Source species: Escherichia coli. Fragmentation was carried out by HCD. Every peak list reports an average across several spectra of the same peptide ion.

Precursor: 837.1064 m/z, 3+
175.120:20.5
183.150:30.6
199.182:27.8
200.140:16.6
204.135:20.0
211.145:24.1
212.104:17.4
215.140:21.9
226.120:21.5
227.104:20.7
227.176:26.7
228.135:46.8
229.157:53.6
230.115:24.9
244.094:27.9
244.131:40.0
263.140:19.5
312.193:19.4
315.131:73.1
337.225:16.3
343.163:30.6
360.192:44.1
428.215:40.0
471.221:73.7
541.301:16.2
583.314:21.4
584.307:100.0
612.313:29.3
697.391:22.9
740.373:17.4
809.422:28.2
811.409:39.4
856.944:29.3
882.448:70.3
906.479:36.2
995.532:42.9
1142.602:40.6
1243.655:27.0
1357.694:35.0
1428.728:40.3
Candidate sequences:
#1 IAD(+43.99)QLIVGGGIANTFIAAQGHDVGK | almost certain
Modifications: carboxylation on D3
Cleavages seen: 12 of 24
Species: Escherichia coli
Fragment ions:
y2: 204.135
GGI internal: 228.135
y6: 612.313
y7: 740.373
y8: 811.409
y18^2: 856.944
y9: 882.448
y19^2: 906.479
y10: 995.532
y11: 1142.602
y12: 1243.655
y13: 1357.694
y14: 1428.728